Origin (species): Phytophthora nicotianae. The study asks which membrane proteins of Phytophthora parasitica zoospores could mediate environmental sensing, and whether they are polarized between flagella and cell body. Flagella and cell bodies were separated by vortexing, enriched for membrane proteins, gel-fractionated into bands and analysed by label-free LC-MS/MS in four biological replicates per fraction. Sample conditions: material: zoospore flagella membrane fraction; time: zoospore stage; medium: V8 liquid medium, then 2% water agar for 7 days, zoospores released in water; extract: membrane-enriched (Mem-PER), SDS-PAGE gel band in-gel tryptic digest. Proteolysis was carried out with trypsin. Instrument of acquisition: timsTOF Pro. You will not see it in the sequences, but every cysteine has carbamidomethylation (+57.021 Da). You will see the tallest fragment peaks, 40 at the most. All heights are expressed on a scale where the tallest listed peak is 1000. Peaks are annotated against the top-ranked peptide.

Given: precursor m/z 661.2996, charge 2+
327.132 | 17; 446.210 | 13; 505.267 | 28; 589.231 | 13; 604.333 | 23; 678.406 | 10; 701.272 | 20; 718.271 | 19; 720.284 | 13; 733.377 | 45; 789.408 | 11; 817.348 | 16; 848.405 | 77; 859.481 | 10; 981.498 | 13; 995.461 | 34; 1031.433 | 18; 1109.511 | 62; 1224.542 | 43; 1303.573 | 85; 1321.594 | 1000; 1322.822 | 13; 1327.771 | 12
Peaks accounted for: 505.267 [y(5)], 604.333 [y(6) +V], 733.377 [y(7) +E], 848.405 [y(8) +D], 995.461 [y(9) +F], 1109.511 [y(10) +N], 1224.542 [y(11) +D], 327.132 [b(3) +PDN], 589.231 [b(5) +FD], 718.271 [b(6) +E], 817.348 [b(7) +V], 1031.433 [b(9) +VD], 1321.594 [parent]
Top hit: PDNFDEVVDGSK
Match probability: 0.99
Modified residues: none
Chemical formula: C56H84N14O23
Theoretical neutral mass: 1320.5834 Da
Precursor mass error: +1.0 ppm
Explained intensity: 87%
Backbone bonds with an ion: 8 of 11
Precursor neutral mass: 1320.585 Da
Cleavage: one end was not made by the enzyme